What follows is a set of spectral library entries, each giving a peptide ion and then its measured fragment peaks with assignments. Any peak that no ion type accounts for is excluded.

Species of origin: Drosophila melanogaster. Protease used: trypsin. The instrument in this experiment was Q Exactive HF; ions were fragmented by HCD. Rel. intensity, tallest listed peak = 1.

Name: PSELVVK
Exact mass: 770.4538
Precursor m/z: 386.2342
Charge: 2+
m/e          rel. int.    label
70.066       1.000        Imm-P
72.082       0.183        Imm-V
84.082       0.089        Imm-K-NH3
86.097       0.141        Imm-L/I
129.102      0.148        y1-H2O
130.087      0.155        y1-NH3
147.113      0.199        y1
157.098      0.079        a2
185.092      0.056        b2
213.161      0.012        int LV
217.082      0.043        int SE
228.171      0.027        y2-H2O
243.135      0.031        int EL
246.182      0.124        y2
296.124      0.049        b3-H2O
314.135      0.095        b3
330.166      0.127        int SEL
342.201      0.027        int ELV
345.249      0.033        y3
399.224      0.016        a4
427.220      0.126        b4
429.233      0.072        int SELV
458.335      0.031        y4
498.290      0.036        a5
526.288      0.017        b5
674.409      0.046        y6
Conf.: almost certain, 99%

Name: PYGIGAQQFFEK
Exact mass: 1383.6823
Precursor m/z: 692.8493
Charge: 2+
m/e          rel. int.    label
101.071      0.059        Imm-Q
102.055      0.023        Imm-E
120.081      0.202        Imm-F
129.103      0.122        y1-H2O
130.087      0.102        y1-NH3
136.076      0.222        Imm-Y
147.113      0.136        y1
221.092      0.025        int YG
233.128      1.000        a2
257.125      0.083        int QQ
258.146      0.097        y2-H2O
261.124      0.309        b2
276.156      0.064        y2
318.144      0.586        b3
385.182      0.046        int GAQQ
403.235      0.223        a4
423.224      0.142        y3
431.228      0.026        b4
570.297      0.168        y4
681.322      0.025        y5-NH3
698.350      0.089        y5
809.383      0.049        y6-NH3
826.403      0.050        y6
897.443      0.083        y7
954.469      0.539        y8
1067.553     0.075        y9
1107.542     0.024        y10-NH3
1124.575     0.437        y10
1287.634     0.152        y11
Conf.: almost certain, 99%